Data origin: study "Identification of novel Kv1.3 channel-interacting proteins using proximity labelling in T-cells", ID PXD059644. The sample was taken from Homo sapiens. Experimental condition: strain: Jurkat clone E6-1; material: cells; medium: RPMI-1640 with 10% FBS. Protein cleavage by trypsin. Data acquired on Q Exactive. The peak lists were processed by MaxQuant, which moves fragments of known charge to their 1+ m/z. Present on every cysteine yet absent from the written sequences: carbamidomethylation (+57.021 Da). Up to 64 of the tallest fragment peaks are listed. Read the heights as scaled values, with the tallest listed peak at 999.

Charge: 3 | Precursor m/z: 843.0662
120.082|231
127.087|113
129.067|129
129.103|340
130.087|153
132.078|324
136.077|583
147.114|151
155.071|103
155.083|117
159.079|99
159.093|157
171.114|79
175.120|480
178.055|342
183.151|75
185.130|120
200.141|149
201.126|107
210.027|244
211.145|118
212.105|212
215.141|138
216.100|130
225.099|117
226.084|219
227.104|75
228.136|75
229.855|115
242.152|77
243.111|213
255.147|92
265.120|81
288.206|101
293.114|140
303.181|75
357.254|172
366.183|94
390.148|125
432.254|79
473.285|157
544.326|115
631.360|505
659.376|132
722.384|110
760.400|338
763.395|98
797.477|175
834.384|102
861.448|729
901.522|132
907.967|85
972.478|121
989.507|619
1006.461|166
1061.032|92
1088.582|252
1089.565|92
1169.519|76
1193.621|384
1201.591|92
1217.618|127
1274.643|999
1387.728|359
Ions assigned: 175.120 (y1+) | 303.181 (y2+) | 473.285 (y4+) | 544.326 (y5+) | 631.360 (y6+) | 760.400 (y7+) | 861.448 (y8+) | 989.507 (y9+) | 1088.582 (y10+) | 1217.618 (y11+) | 1274.643 (y12+) | 1387.728 (y13+) | 243.111 (b2+) | 390.148 (b3+) | 972.478 (y9-NH3+) | 1061.032 (y19-NH3++) | 225.099 (b2-H2O+) | 226.084 (b2-NH3+) | 129.067 (internal AG) | 159.079 (internal SA) | 171.114 (internal LG) | 200.141 (internal VQ-CO) | 216.100 (internal SAG) | 228.136 (internal VQ) | 242.152 (internal QL) | 366.183 (internal LDH)
Sequences that fit:
* NQM(ox)QEQLDHLGEVQTESAGIQR (confidence 0.99)
Modifications: oxidation on M3
Elemental formula: C102H167N33O40S
Calculated mass: 2526.1769 Da
Precursor error: -0.0 ppm
Cleavages seen: 14 of 21
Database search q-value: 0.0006
Neutral mass: 2526.177 Da